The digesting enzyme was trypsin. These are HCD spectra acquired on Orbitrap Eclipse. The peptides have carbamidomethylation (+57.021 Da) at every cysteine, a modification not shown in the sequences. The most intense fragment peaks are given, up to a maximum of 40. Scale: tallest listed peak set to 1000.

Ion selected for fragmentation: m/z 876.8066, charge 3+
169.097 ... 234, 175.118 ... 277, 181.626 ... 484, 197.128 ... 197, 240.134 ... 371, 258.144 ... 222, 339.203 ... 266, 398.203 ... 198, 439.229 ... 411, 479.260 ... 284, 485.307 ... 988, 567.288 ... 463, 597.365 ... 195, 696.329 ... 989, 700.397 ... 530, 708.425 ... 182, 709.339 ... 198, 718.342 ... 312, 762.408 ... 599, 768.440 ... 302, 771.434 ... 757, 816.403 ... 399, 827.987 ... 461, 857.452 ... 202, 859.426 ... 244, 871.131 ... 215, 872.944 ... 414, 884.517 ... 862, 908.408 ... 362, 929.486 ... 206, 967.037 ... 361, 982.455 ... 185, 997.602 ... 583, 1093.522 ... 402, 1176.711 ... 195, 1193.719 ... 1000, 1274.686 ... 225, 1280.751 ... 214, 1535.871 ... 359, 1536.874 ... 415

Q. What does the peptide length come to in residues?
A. 25 residues in total.

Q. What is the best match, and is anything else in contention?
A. TTVHQEPDGKPASSPVILASQPIQK - very strong

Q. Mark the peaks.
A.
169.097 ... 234 [PA internal], 175.118 ... 277 [?], 181.626 ... 484 [?], 197.128 ... 197 [PV internal], 240.134 ... 371 [?], 258.144 ... 222 [y2-NH3], 339.203 ... 266 [QPI internal], 398.203 ... 198 [PDGK internal], 439.229 ... 411 [b4], 479.260 ... 284 [?], 485.307 ... 988 [y4], 567.288 ... 463 [b5], 597.365 ... 195 [y11++], 696.329 ... 989 [b6], 700.397 ... 530 [y6], 708.425 ... 182 [?], 709.339 ... 198 [b14-H2O++], 718.342 ... 312 [b14++], 762.408 ... 599 [?], 768.440 ... 302 [y15++], 771.434 ... 757 [y7], 816.403 ... 399 [b16++], 827.987 ... 461 [?], 857.452 ... 202 [?], 859.426 ... 244 [?], 871.131 ... 215 [precursor-NH3+++], 872.944 ... 414 [b17++], 884.517 ... 862 [y8], 908.408 ... 362 [b8], 929.486 ... 206 [b18++], 967.037 ... 361 [y19++], 982.455 ... 185 [?], 997.602 ... 583 [y9], 1093.522 ... 402 [b10], 1176.711 ... 195 [?], 1193.719 ... 1000 [y11], 1274.686 ... 225 [?], 1280.751 ... 214 [y12], 1535.871 ... 359 [y15], 1536.874 ... 415 [y15 isotope]

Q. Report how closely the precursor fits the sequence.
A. The mass error is +2.3 ppm, as the calculated m/z is 876.8046.

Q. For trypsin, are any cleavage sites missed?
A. Zero.

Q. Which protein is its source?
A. Coatomer subunit beta' (Copb2, A0A8C2L9G7), residues 847 to 871; number of other genes with the same peptide: 1.

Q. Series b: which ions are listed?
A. b4, b5, b6, b8, b10, b14, b16, b17 and b18.